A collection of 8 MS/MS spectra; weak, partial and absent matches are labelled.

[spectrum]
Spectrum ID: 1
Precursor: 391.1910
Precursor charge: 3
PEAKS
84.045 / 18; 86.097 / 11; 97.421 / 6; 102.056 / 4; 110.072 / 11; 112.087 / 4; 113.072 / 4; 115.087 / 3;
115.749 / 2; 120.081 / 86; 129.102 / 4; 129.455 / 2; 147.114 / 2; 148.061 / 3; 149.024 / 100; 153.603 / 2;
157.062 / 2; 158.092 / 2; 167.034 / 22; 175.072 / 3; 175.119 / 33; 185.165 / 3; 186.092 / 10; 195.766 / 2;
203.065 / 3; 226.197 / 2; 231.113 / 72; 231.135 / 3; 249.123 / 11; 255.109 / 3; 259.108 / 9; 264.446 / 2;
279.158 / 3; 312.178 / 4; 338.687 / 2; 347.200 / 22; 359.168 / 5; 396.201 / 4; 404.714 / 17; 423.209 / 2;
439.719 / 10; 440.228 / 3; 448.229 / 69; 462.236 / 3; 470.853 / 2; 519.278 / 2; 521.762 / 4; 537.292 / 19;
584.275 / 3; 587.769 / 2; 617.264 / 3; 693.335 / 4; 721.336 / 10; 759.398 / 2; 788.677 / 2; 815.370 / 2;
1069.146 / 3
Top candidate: Q(+0.98)FSDRPQHR
Match confidence: 0.99
Monoisotopic mass: 1170.5530 Da
Share of listed intensity explained: 54%
Backbone bonds with an ion: 7 of 8
Peak identities: Imm-F 120.081 | y7 2+ 448.229 | y1 175.119 | y5 2+ 347.200 | y4 537.292 | Imm-Q-NH3 84.045 | y6 2+ 404.714 | a2 249.123 | Imm-H 110.072 | y7-NH3 2+ 439.719 | b2-H2O 259.108 | int. SDR 359.168 | y6-NH3 2+ 396.201 | a1 102.056 | Imm-R-NH3 112.087 | y2 312.178 | y8 2+ 521.762 | b5-H2O 617.264 | y7-NH3 2+ isotope 440.228 | int. SD 203.065 | int. SD-CO 175.072 | y1-NH3 158.092 | y4-H2O 519.278 | y3-NH3 423.209 | y5-NH3 2+ 338.687

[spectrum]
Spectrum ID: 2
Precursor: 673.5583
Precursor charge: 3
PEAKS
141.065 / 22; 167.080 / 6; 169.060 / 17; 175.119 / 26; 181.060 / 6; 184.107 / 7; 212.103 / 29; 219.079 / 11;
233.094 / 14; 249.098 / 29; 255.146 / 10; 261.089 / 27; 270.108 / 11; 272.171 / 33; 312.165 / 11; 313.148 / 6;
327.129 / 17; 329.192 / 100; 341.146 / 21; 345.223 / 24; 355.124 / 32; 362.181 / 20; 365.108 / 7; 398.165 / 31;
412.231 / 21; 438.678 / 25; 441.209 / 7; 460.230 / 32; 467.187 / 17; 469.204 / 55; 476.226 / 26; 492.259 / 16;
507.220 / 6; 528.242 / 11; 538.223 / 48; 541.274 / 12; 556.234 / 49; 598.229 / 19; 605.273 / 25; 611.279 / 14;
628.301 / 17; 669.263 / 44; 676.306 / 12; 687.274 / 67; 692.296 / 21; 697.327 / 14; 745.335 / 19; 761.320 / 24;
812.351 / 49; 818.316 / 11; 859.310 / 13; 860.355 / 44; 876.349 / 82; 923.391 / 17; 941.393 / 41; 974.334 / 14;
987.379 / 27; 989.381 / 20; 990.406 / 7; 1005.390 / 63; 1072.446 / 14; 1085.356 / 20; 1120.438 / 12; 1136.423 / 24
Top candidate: AS(+79.97)AEGASMMEDS(+79.97)SEM(+15.99)GPR
Match confidence: 0.95
Monoisotopic mass: 2017.6506 Da
Share of listed intensity explained: 57%
Backbone bonds with an ion: 8 of 17
Peak identities: y3 329.192 | y8-H3PO4 876.349 | b8-H3PO4 687.274 | y9-H3PO4 1005.390 | b6-H3PO4 469.204 | b7-H3PO4 556.234 | y2 272.171 | b5-H3PO4 398.165 | b3-H3PO4 212.103 | int. ME 261.089 | y1 175.119 | y4 476.226 | y8-H3PO4 2+ 438.678 | y5 605.273 | y7-H3PO4 761.320 | y10-H3PO4 1136.423 | b2-H3PO4 141.065 | y4-CH4SO 412.231 | b4-H3PO4 341.146 | y6 692.296 | y9-H2O 1085.356 | y6-CH4SO 628.301 | y8 974.334 | int. ME-CO 233.094 | y7 859.310 | y5-CH4SO 541.274 | b9-H3PO4 818.316 | int. SM 219.079 | y3-NH3 312.165 | y2-NH3 255.146

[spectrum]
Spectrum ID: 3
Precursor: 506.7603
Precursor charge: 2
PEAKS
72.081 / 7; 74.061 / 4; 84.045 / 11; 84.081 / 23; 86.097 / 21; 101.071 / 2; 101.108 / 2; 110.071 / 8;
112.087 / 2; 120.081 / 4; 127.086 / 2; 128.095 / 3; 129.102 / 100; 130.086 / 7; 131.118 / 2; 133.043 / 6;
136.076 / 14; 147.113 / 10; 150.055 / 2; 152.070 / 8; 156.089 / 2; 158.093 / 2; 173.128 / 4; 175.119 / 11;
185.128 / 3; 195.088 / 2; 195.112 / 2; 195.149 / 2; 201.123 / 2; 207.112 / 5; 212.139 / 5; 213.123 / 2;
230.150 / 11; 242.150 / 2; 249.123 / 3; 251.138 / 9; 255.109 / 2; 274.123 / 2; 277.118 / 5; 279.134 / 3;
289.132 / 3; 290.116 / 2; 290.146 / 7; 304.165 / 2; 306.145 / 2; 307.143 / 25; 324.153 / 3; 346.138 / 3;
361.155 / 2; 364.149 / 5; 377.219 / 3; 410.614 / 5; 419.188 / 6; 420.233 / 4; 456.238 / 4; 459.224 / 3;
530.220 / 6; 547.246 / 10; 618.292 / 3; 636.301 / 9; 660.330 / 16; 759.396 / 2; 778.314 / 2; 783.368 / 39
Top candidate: TKFESLC(+57.02)K
Match confidence: 0.99
Monoisotopic mass: 1011.5059 Da
Share of listed intensity explained: 63%
Backbone bonds with an ion: 5 of 7
Peak identities: y1-H2O 129.102 | y6 783.368 | y2 307.143 | Imm-K-NH3 84.081 | Imm-L/I 86.097 | b2 230.150 | Imm-E-H2O 84.045 | y1 147.113 | y5 636.301 | y1-NH3 130.086 | Imm-C(cam) 133.043 | b2-H2O 212.139 | int. FES 364.149 | Imm-F 120.081 | a1 74.061 | y7 2+ 456.238 | b3 377.219 | int. FES-H2O 346.138 | y2-H2O 289.132 | y5-H2O 618.292 | int. SLC(+57.02) 361.155 | y2-NH3 290.116 | Imm-K 101.108 | b2-NH3 213.123

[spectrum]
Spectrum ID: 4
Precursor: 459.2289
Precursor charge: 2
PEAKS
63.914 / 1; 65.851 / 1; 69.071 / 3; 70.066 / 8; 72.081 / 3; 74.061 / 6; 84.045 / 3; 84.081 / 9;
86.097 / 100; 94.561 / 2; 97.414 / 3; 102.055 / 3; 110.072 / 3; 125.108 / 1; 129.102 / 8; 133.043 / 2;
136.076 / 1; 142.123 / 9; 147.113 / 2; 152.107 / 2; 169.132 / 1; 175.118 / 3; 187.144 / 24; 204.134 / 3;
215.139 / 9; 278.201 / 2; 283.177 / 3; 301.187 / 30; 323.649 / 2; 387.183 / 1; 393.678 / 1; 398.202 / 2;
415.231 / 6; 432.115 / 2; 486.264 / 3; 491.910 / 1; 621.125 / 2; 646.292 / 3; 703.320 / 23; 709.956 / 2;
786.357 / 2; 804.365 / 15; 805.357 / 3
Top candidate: ITGC(+57.02)ANPGK
Match confidence: 0.99
Monoisotopic mass: 916.4437 Da
Share of listed intensity explained: 84%
Backbone bonds with an ion: 8 of 8
Peak identities: Imm-L/I 86.097 | y3 301.187 | a2 187.144 | y7 703.320 | y8 804.365 | Imm-K-NH3 84.081 | b2 215.139 | y1-H2O 129.102 | Imm-P 70.066 | Imm-T 74.061 | y4 415.231 | y8 isotope 805.357 | y5 486.264 | y2 204.134 | y6 646.292 | y3-H2O 283.177 | y1 147.113 | Imm-C(cam) 133.043 | y6 2+ 323.649 | y8-H2O 786.357 | y4-NH3 398.202 | y8-H2O 2+ 393.678

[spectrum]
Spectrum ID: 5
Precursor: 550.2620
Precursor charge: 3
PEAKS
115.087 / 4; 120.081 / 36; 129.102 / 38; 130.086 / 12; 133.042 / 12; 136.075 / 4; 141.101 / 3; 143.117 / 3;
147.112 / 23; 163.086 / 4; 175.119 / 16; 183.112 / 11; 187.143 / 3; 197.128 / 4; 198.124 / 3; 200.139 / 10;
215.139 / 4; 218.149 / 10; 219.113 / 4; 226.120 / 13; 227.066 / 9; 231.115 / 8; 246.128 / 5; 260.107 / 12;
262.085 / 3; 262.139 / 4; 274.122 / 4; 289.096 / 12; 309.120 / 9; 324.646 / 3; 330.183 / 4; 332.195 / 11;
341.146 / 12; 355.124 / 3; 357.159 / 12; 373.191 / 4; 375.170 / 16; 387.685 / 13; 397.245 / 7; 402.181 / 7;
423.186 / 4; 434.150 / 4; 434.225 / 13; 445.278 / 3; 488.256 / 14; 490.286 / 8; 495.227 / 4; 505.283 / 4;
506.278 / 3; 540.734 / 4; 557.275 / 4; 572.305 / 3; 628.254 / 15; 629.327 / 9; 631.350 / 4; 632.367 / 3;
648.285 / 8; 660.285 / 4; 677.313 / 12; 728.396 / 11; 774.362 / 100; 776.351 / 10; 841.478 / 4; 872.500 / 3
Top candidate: ITC(+57.02)LC(+57.02)QVPQDTADK
Match confidence: 0.99
Monoisotopic mass: 1647.7596 Da
Share of listed intensity explained: 54%
Backbone bonds with an ion: 10 of 13
Peak identities: y7 774.362 | y1-H2O 129.102 | y1 147.112 | b3 375.170 | int. PQDTAD 628.254 | b4 488.256 | y4 434.225 | y7 2+ 387.685 | Imm-C(cam) 133.042 | b3-H2O 357.159 | int. PQD 341.146 | y1-NH3 130.086 | y6 677.313 | b6 776.351 | b5 648.285 | int. LC(+57.02)Q 402.181 | b2 215.139 | b2-H2O 197.128 | y2 262.139 | int. C(+57.02)LC(+57.02) 434.150 | y6-NH3 660.285 | a2 187.143

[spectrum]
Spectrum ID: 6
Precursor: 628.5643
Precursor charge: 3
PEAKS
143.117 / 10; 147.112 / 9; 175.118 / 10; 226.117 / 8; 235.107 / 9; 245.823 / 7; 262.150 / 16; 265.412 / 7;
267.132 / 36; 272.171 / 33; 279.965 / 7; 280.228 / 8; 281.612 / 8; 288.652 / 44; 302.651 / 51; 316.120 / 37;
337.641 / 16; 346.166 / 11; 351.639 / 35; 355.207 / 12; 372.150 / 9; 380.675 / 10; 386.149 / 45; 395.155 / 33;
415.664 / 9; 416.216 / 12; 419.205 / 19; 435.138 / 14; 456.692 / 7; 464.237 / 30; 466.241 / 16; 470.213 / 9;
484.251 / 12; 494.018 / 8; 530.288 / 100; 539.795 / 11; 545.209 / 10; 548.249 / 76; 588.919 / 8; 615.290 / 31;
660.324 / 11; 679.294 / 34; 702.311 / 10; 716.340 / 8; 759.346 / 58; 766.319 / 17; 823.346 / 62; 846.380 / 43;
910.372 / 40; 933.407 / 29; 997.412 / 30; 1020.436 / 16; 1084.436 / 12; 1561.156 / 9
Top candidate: S(+79.97)RTHS(+79.97)ASSSGSMEM(+15.99)PR
Match confidence: 0.65
Not ruled out: SRT(+79.97)HS(+79.97)ASSSGSMEM(+15.99)PR 0.30
Peak identities (best match): y4 548.249 | y7 823.346 | y7-CH4SO 759.346 | y8-CH4SO 846.380 | y8 910.372 | b5-H3PO4 2+ 316.120 | b6-H3PO4 2+ 351.639 | y5 679.294 | b7-H3PO4 2+ 395.155 | y2 272.171 | y5-CH4SO 615.290 | y9 997.412 | b4-H3PO4 464.237 | y9-CH4SO 933.407 | y3 419.205 | y6 766.319 | y10-CH4SO 1020.436 | b7-H2O 2+ 435.138 | y10 1084.436 | y4-CH4SO 484.251 | y3-CH4SO 355.207 | y1 175.118 | b4 2+ 281.612

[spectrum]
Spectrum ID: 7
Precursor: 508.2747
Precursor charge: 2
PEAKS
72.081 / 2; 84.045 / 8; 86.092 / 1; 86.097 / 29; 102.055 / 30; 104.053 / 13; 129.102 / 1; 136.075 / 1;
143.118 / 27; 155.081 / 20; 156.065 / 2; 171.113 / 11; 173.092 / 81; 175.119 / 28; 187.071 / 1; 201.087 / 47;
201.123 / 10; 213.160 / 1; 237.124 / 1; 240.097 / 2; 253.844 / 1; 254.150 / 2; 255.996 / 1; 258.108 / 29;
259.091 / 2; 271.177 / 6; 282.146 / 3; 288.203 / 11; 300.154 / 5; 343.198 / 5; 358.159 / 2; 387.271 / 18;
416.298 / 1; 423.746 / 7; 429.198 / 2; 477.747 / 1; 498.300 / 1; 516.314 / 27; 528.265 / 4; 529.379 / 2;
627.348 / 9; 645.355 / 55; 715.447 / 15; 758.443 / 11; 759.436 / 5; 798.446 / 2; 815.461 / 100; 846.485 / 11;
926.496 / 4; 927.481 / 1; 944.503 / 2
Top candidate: AEGLQ(+0.98)EVIR
Match confidence: 0.99
Monoisotopic mass: 1014.5346 Da
Share of listed intensity explained: 84%
Backbone bonds with an ion: 8 of 8
Peak identities: y7 815.461 | a2 173.092 | y5 645.355 | b2 201.087 | Imm-E 102.055 | b3 258.108 | Imm-L/I 86.097 | y1 175.119 | int. GL-CO 143.118 | y4 516.314 | y3 387.271 | y2 288.203 | int. GL 171.113 | y6 758.443 | y5-H2O 627.348 | Imm-E-H2O 84.045 | y2-NH3 271.177 | y6 isotope 759.436 | int. EGL 300.154 | y8-H2O 926.496 | int. EGL-H2O 282.146 | int. Q(+0.98)E 259.091 | b3-H2O 240.097 | int. EGLQ(+0.98) 429.198 | Imm-V 72.081 | y8 944.503 | int. Q(+0.98)EV 358.159 | int. EG 187.071 | y4-H2O 498.300 | y8-NH3 927.481 | int. VI 213.160

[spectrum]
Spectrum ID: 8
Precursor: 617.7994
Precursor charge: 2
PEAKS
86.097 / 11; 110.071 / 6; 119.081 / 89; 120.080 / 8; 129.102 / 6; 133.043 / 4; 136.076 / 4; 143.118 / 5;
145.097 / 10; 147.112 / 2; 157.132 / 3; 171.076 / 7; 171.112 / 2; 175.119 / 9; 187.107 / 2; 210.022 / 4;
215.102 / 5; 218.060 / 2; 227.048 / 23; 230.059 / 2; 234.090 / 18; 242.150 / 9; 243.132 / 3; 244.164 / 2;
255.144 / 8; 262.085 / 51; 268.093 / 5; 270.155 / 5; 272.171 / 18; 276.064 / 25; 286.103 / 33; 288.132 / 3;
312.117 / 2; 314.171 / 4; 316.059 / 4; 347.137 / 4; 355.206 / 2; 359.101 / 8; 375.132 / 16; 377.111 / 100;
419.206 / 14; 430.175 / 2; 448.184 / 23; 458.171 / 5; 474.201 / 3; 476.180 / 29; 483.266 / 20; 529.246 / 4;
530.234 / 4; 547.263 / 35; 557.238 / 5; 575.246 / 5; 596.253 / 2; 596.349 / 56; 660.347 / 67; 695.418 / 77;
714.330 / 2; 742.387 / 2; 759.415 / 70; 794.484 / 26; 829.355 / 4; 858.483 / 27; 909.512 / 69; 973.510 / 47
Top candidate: TC(+57.02)DVVIQM(+15.99)PR
Match confidence: 0.99
Monoisotopic mass: 1233.5846 Da
Share of listed intensity explained: 78%
Backbone bonds with an ion: 8 of 9
Peak identities: b3 377.111 | y6-CH4SO 695.418 | y6 759.415 | y8-CH4SO 909.512 | y5 660.347 | y5-CH4SO 596.349 | b2 262.085 | y8 973.510 | y4 547.263 | b4 476.180 | y7 858.483 | y7-CH4SO 794.484 | int. C(+57.02)D 276.064 | a4 448.184 | y4-CH4SO 483.266 | a2 234.090 | y2 272.171 | int. C(+57.02)DV 375.132 | y3 419.206 | Imm-L/I 86.097 | y1 175.119 | int. IQ 242.150 | b3-H2O 359.101 | y2-NH3 255.144 | b5 575.246 | int. DV 215.102 | b4-H2O 458.171 | b5-H2O 557.238 | int. DVV 314.171 | Imm-C(cam) 133.043 | y4-H2O 529.246 | y4-NH3 530.234 | int. C(+57.02)DVV 474.201 | y3-CH4SO 355.206 | y6-NH3 742.387 | int. DV-CO 187.107

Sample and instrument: The biological material was derived from Xenopus tropicalis. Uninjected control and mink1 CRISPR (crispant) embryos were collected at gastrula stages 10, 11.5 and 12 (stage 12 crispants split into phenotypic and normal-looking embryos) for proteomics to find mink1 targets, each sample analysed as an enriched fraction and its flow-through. Tandem mass spectra were obtained on LTQ Orbitrap Elite.